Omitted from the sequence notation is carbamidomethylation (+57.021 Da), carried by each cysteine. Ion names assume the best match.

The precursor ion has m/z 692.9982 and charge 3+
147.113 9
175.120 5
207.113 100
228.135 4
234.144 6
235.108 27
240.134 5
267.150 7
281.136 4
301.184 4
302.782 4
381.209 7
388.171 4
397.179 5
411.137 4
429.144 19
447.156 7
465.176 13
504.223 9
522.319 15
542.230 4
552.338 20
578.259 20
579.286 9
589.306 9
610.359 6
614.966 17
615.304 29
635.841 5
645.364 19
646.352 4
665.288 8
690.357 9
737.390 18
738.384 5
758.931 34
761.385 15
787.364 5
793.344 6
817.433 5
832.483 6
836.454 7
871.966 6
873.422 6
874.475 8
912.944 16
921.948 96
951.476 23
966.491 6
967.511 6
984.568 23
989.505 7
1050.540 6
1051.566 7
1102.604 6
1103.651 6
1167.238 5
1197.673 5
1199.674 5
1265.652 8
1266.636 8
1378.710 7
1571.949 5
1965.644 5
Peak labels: a2 (207.11); y16++ (921.95); y16+++ isotope (615.30); b2 (235.11); y8 (951.48); int(PDN(deam)HL) (578.26); y6 (737.39); y16+++ (614.97); y16-H2O++ (912.94); int(PDN(deam)H) (465.18); y1 (147.11); y11 (1265.65); int(PDN(deam)HLS) (665.29); y7 (836.45); y3 (381.21); y12 (1378.71); y15++ (873.42); y9 (1050.54); y2 (234.14); int(QV) (228.14)
Match: AYPDN(deam)HLSQVDVNELFSK
Reliability: favoured, 75%
Close rivals: AYPDNHLSQ(deam)VDVNELFSK - outside chance, 20%
Observed mass: 2075.973 Da

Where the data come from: Species: Homo sapiens. Experimental condition: strain: U2OS; treatment: hydroxyurea; time: 2 h; extract: His10-SUMO-2 conjugate purification (denaturing). The peptides result from digestion with trypsin. Frag. method: HCD.